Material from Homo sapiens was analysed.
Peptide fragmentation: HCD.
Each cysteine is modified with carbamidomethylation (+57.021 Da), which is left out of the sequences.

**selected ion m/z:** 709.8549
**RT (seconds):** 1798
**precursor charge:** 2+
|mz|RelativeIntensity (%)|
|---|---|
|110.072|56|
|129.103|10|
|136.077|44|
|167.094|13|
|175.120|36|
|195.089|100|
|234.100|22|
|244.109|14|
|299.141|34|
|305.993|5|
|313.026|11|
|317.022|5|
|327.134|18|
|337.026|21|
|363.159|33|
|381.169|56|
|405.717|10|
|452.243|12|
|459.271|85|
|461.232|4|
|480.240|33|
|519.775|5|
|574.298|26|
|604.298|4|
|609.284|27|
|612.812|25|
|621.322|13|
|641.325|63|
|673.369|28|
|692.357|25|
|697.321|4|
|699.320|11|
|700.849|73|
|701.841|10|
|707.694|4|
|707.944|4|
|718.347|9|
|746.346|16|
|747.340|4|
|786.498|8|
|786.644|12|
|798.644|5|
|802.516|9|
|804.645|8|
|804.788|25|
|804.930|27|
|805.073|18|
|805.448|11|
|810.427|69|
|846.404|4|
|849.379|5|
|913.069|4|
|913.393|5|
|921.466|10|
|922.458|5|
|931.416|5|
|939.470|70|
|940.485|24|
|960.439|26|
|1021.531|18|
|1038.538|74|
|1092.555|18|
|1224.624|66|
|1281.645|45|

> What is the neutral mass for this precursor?
In daltons, 1417.695, from (m/z − 1.00728) × 2.

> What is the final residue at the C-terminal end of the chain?
Arginine (R)

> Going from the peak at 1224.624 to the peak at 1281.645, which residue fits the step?
Subtraction gives 57.021, which matches the residue mass of glycine (G) (57.021).

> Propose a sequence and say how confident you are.
HGWVEHVDNGIR
Match probability: 0.99

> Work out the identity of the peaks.
110.072 imm. H, 167.094 a2, 175.120 y1, 195.089 b2, 244.109 int GW, 363.159 b3-H2O, 381.169 b3, 405.717 y7 2+, 452.243 a4, 459.271 y4, 461.232 y8-H2O 2+, 480.240 b4, 519.775 y9 2+, 574.298 y5, 604.298 y10-NH3 2+, 609.284 b5, 612.812 y10 2+, 641.325 y11 2+, 673.369 y6, 700.849 parent-H2O 2+, 718.347 a6, 746.346 b6, 810.427 y7, 921.466 y8-H2O, 939.470 y8, 960.439 b8, 1038.538 y9, 1224.624 y10, 1281.645 y11

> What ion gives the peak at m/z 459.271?
m/z 459.271 is identified as y4, representing the last 4 residues (NGIR), charge 1+.